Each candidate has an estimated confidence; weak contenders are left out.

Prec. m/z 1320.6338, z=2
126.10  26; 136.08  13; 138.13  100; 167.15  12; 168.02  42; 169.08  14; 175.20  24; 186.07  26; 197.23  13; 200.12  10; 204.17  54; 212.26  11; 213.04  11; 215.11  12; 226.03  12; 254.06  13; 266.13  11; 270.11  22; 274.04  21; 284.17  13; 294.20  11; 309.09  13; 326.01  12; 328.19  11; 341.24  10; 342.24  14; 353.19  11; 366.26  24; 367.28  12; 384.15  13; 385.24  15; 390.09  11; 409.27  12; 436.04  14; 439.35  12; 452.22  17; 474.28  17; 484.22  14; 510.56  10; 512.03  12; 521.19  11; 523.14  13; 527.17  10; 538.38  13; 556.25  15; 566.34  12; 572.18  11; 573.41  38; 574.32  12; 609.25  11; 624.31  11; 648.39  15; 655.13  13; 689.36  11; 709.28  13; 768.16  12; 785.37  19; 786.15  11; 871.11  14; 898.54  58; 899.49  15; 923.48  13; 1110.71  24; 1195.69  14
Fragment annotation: none
Candidate sequences: not identified
Precursor neutral mass: 2639.253 Da

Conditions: Species sampled: Mus musculus. Measurements were performed with Orbitrap Fusion Lumos as the instrument. Fragment m/z values are accurate only to about 0.5.